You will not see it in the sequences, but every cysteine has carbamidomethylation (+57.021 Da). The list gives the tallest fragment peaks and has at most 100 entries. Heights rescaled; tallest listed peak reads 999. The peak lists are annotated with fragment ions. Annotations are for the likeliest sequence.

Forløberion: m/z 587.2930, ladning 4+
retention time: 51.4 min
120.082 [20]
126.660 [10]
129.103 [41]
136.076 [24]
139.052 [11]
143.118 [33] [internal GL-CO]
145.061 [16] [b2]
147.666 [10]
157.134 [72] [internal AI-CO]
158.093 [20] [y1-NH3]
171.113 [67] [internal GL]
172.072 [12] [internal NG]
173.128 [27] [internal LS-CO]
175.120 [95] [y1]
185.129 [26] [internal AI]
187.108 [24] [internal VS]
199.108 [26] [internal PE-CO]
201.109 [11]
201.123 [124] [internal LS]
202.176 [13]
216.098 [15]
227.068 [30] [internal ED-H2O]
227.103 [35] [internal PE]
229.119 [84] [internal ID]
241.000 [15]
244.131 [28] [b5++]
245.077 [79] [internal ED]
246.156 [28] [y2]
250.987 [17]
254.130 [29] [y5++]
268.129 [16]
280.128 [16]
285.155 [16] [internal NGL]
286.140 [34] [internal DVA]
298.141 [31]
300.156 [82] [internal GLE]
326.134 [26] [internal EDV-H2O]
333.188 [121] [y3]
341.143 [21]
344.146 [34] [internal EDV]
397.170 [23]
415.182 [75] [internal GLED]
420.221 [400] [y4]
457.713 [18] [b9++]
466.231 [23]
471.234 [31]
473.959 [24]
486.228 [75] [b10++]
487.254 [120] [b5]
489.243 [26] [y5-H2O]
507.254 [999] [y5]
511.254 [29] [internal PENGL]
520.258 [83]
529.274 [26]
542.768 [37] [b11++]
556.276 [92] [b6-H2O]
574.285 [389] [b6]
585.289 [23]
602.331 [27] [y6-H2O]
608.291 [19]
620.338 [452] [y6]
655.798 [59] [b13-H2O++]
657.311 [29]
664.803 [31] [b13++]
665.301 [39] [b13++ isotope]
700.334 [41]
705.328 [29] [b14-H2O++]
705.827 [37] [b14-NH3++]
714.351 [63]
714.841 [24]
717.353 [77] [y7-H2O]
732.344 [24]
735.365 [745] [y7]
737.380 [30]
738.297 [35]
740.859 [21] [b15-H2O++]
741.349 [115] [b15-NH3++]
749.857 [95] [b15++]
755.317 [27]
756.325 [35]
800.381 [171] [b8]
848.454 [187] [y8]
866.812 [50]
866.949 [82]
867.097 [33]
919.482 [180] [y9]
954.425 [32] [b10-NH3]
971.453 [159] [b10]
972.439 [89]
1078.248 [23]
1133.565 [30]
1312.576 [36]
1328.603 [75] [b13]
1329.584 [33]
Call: GSDKVSPENGLEDVAIDLSSSAR
Certainty: very high, 99%
Modified residues: none
Formula: C96H160N28O40
Precursor error: +3.5 ppm
From protein: Visual system homeobox 1 (VSX1, Q9NZR4)
Protein's organism: Homo sapiens
Order taken from the database: G1-S2, D3-V5, P7-E8, E12-D13

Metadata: The sample was obtained from Homo sapiens. Cleavage enzyme: trypsin. Fragmentation was done with HCD.